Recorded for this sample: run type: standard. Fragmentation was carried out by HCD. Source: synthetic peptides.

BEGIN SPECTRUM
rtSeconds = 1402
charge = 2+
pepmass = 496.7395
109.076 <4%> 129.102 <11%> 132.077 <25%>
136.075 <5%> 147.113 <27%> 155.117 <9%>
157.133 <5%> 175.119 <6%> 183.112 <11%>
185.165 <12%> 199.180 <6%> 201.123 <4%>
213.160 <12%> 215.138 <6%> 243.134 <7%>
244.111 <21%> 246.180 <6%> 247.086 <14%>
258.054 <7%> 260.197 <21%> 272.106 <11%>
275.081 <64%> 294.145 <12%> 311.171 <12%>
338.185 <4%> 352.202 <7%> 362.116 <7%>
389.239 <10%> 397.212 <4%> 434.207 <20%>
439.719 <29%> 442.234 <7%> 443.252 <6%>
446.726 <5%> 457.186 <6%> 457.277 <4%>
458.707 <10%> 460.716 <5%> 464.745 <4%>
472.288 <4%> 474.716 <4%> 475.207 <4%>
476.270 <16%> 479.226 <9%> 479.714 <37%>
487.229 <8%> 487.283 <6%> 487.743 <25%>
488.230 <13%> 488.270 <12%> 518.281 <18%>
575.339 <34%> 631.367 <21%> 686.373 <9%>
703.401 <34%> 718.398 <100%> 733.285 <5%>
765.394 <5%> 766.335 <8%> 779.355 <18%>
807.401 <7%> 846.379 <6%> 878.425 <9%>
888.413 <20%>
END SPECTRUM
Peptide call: NC[+57.0215]SIEEIK
Estimated confidence: very high
PTMs: carbamidomethylation on C2; Chemical formula: C40H69N11O16S; Calculated mass: 991.4644 Da; Observed mass: 991.464 Da
What each peak is: {"129.102": "y(1)-H2O", "147.113": "y(1)", "183.112": "SI-H2O internal", "201.123": "SI internal", "215.138": "IE-CO internal", "243.134": "IE internal", "247.086": "a(2)", "258.054": "b(2)-NH3", "260.197": "y(2)", "275.081": "b(2)", "362.116": "b(3)", "389.239": "y(3)", "439.719": "y(7)^2", "457.186": "b(4)-H2O", "488.230": "precursor-NH3^2", "518.281": "y(4)", "631.367": "y(5)", "718.398": "y(6)", "733.285": "b(6)", "878.425": "y(7)"}